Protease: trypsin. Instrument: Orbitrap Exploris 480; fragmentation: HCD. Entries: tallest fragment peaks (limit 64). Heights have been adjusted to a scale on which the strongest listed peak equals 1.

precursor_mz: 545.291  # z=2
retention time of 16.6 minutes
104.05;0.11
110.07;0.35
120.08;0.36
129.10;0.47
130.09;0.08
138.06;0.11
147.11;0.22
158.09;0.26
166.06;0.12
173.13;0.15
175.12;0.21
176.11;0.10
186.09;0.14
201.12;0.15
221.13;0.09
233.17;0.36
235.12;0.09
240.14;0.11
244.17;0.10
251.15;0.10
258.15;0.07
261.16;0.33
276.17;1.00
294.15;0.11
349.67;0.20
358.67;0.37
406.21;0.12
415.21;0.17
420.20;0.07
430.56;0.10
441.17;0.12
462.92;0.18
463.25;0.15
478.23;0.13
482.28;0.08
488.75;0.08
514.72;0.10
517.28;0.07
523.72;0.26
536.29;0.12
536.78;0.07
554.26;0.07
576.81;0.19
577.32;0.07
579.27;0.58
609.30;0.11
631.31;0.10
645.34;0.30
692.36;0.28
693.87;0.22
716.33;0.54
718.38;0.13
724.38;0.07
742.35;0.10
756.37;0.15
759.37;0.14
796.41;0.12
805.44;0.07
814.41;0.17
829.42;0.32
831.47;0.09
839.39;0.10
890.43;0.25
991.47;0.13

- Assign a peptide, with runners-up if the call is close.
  {"LFLHTSN[Deamidated]TR": 0.99}

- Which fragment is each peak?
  {"Imm-H": 110.07, "Imm-F": 120.08, "y1-NH3": 158.09, "y1": 175.12, "a2": 233.17, "internal LH": 251.15, "b2": 261.16, "y2": 276.17, "y6-H2O++": 349.67, "y6++": 358.67, "y7-H2O++": 406.21, "y7++": 415.21, "internal HTSN[Deamidated]": 441.17, "y4": 478.23, "y8++": 488.75, "precursor-H2O++": 536.29, "precursor-NH3++": 536.78, "y5": 579.27, "y6": 716.33, "b7": 814.41, "y7": 829.42}

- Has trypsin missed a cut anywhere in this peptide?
  Zero.

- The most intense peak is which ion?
  Identity of m/z 276.17: y2 - the last 2 residues (TR), charge 1+.

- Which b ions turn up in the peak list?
  b2 and b7.

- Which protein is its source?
  L-aspartate oxidase (nadB, A0A4P6HL14, Solidesulfovibrio carbinolicus), residues 214 to 222.